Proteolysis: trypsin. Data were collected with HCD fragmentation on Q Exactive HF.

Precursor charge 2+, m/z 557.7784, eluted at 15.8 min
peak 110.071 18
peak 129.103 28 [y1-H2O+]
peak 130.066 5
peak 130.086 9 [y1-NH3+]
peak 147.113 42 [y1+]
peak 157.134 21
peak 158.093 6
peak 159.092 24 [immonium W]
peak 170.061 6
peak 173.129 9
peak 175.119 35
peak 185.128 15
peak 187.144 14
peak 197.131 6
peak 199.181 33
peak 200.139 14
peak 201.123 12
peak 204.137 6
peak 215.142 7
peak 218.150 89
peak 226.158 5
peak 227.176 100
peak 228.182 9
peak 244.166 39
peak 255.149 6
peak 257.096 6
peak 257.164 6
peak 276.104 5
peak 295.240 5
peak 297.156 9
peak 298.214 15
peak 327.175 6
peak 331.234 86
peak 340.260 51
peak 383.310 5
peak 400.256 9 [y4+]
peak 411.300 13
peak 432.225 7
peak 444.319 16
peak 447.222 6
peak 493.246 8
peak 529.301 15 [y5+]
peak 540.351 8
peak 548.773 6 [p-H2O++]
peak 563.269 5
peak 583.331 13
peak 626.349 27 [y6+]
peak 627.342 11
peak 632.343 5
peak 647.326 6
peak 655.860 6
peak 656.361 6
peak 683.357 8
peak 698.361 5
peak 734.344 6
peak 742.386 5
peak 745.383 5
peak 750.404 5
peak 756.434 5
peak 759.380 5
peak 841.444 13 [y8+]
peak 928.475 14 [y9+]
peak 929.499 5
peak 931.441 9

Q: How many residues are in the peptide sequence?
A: 10 residues long.

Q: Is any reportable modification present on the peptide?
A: No modification to report.

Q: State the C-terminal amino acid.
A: Lysine (K)

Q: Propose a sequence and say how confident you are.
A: WSSQPEGPVK (98%)

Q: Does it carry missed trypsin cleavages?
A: Zero.

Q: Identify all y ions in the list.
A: y1, y4, y5, y6, y8 and y9.

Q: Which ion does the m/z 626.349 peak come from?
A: The peak at m/z 626.349 is assigned to y6+, which represents the last 6 residues (PEGPVK), charge 1+.

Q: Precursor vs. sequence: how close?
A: theoretical_mz=557.7800; error=-2.9 ppm.